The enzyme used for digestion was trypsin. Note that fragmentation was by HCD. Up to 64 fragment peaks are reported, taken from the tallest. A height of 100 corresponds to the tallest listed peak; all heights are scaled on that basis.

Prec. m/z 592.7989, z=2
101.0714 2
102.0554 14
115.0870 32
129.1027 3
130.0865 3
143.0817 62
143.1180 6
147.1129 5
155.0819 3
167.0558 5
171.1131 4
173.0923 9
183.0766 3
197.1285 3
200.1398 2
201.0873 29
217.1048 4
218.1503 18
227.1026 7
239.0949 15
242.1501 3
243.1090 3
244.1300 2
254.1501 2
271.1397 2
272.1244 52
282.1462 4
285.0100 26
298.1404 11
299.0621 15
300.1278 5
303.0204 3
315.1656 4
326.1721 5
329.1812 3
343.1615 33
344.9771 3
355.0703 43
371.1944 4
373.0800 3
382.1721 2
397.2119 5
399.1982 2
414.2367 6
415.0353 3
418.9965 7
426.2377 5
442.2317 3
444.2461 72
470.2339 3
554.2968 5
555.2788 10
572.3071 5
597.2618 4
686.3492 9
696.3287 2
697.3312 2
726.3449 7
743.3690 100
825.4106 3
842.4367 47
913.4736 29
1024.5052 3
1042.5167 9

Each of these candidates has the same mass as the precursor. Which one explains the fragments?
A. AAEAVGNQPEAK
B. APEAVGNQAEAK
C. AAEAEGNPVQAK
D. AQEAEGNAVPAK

A: AAEAVGNQPEAK. Count of matched b and y ions: 13 for A, 3 for B, 8 for C and 2 for D.

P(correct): 0.99
Assignments:
ion	m/z
Q immonium	101.0714
E immonium	102.0554
a2+	115.0870
y1-H2O+	129.1027
y1-NH3+	130.0865
b2+	143.0817
internal-AV-CO	143.1180
y1+	147.1129
internal-AV	171.1131
internal-AE-CO	173.0923
internal-AE-H2O	183.0766
y2-H2O+	200.1398
internal-AE	201.0873
y2+	218.1503
internal-PE	227.1026
internal-NQ	243.1090
a3+	244.1300
internal-VGN	271.1397
b3+	272.1244
internal-PEA	298.1404
internal-GNQ	300.1278
a4+	315.1656
y3-H2O+	329.1812
b4+	343.1615
internal-AEAV	371.1944
internal-VGNQ	399.1982
a5+	414.2367
y4-H2O+	426.2377
b5+	442.2317
y4+	444.2461
y5-H2O+	554.2968
y5-NH3+	555.2788
y5+	572.3071
y6+	686.3492
y7-NH3+	726.3449
y7+	743.3690
y8-NH3+	825.4106
y8+	842.4367
y9+	913.4736
y10-H2O+	1024.5052
y10+	1042.5167